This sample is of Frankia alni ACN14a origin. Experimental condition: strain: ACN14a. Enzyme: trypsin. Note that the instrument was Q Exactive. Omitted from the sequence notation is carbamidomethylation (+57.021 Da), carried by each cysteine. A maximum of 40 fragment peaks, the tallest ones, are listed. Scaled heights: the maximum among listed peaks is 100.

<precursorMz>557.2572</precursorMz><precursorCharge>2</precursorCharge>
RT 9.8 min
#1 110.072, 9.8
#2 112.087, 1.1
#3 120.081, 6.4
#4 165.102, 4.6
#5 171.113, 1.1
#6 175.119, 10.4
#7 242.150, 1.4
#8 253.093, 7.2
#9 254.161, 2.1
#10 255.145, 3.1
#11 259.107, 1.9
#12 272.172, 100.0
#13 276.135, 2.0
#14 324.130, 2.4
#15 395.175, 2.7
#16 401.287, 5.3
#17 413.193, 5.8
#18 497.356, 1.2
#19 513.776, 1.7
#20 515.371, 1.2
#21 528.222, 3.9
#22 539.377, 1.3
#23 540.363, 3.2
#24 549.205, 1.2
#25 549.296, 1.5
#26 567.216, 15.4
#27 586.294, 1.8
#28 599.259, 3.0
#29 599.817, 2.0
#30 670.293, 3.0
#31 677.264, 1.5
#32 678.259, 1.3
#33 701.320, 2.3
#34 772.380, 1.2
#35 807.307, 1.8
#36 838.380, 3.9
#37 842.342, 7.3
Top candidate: FQHDAAGDPR, probability 0.99
PTMs: none | Formula: C47H68N16O16 | Share of listed intensity explained: 78% | Backbone bonds with an ion: 7 of 9 | Protein: Aminodeoxyfutalosine synthase (mqnE, Q0RRZ0) | Location: 260-269 | Neutral mass: 1112.500 Da
Peak labels:
y1: 175.119
y2: 272.172
y6: 586.294
y7: 701.320
y8: 838.380
b2: 276.135
b3: 413.193
b4: 528.222
b5: 599.259
b6: 670.293
b8: 842.342
y2-H2O: 254.161
y2-NH3: 255.145
b2-NH3: 259.107
internal HD: 253.093
internal HDA: 324.130
imm H: 110.072
imm R-NH3: 112.087
imm F: 120.081